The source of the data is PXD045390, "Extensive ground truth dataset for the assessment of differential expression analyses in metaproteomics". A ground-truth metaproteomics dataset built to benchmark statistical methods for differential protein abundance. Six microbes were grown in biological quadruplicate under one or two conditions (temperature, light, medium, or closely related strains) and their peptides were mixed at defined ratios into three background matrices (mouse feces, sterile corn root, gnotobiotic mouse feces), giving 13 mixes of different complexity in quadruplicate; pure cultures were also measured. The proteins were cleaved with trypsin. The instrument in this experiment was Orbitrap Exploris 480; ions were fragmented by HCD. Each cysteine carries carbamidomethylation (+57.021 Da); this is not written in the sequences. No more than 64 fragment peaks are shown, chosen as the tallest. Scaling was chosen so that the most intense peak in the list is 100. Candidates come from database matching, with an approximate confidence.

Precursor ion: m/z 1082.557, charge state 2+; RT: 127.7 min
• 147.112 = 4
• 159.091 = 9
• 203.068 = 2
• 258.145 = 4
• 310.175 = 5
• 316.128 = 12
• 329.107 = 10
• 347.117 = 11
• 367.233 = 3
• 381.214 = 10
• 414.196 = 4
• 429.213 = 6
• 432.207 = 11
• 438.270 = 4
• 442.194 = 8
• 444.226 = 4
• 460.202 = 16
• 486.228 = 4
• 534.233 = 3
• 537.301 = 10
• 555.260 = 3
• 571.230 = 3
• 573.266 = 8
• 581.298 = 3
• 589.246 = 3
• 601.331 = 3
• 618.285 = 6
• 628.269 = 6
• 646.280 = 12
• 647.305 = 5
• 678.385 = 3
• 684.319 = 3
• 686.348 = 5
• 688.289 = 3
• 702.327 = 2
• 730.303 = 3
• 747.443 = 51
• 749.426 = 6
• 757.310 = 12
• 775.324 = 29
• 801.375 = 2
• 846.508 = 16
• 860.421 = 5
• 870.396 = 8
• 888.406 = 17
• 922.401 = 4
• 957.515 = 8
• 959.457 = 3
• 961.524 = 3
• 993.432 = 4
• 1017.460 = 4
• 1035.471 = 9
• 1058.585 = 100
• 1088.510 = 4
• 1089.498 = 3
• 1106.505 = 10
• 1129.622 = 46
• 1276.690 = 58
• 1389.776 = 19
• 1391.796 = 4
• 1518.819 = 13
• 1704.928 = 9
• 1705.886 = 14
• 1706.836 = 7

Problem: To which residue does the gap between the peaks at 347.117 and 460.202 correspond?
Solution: A difference of 113.085 is observed; it matches leucine or isoleucine (L/I), residue mass 113.084.

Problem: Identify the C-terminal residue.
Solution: K = lysine.

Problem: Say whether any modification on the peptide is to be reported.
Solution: No, none.

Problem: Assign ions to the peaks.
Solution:
147.112: y_1 +K
310.175: y_2 +Y
381.214: y_3 +A
537.301: y_5 +GV
747.443: y_7 +PI
846.508: y_8 +V
961.524: y_9 +D
1058.585: y_10 +P
1129.622: y_11 +A
1276.690: y_12 +F
1389.776: y_13 +I
1518.819: y_14 +E
203.068: b_2 +SD
347.117: b_4 +SG
460.202: b_5 +I
646.280: b_6 +W
775.324: b_7 +E
888.406: b_8 +I
1035.471: b_9 +F
1106.505: b_10 +A
329.107: b_4-H2O
442.194: b_5-H2O
628.269: b_6-H2O
757.310: b_7-H2O
870.396: b_8-H2O
1017.460: b_9-H2O
1088.510: b_10-H2O
432.207: a_5
618.285: a_6
258.145: int(SGI)
316.128: int(WE)
367.233: int(VPIG)
429.213: int(IWE)
438.270: int(PIGVA)
444.226: int(SGIW)
601.331: int(PIGVAY)
159.091: Imm-W

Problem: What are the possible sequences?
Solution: SDSGIWEIFAPDVPIGVAYK
Posterior probability: 99%

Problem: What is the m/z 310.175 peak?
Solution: m/z 310.175 is assigned as y_2, that is, the last 2 residues (YK), charge 1+.

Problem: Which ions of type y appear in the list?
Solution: y1, y2, y3, y5, y7, y8, y9, y10, y11, y12, y13 and y14.

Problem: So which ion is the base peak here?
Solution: Peak m/z 1058.585 -> y_10: the last 10 residues (PDVPIGVAYK), charge 1+.

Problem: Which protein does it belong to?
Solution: 1,4-alpha-glucan branching enzyme GlgB 1 (glgB1, Q1MBS9, Rhizobium johnstonii), residues 179 to 198 (not unique: other genes encoding it, 1).